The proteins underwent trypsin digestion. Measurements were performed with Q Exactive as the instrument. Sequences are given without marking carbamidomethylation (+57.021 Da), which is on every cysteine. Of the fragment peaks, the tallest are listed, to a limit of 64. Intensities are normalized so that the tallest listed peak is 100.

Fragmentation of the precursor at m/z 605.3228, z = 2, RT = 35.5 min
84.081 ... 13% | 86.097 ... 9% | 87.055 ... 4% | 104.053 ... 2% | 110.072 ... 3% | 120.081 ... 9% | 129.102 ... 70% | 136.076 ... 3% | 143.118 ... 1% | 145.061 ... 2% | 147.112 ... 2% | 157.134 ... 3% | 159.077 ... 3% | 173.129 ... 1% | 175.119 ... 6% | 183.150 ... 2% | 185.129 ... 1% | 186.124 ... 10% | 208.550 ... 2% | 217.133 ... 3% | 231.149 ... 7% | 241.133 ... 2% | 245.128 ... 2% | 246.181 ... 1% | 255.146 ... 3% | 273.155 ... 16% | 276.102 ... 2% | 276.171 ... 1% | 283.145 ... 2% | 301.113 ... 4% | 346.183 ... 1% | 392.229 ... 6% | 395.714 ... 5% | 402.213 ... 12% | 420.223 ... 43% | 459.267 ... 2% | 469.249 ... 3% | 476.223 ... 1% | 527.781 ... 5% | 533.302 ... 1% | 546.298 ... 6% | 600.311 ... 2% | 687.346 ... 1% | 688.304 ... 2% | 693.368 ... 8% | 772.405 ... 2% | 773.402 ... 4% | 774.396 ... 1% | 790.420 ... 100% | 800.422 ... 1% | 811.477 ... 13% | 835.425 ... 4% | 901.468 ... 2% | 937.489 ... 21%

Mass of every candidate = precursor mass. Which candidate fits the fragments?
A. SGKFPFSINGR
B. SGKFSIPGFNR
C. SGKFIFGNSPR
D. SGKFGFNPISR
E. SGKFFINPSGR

SGKFPFSINGR, choice A.

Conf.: 99%
Interpreted peaks:
84.081	K-NH3 immonium
86.097	L/I immonium
87.055	N immonium
120.081	F immonium
145.061	b2
175.119	y1
186.124	internal-GK
217.133	internal-FP-CO
245.128	internal-FP
255.146	b3-H2O
273.155	b3
276.171	internal-KF
346.183	y3
392.229	a4
395.714	y7^2
402.213	b4-H2O
420.223	b4
459.267	y4
469.249	y8^2
533.302	y9^2
546.298	y5
693.368	y6
772.405	y7-H2O
773.402	y7-NH3
790.420	y7
937.489	y8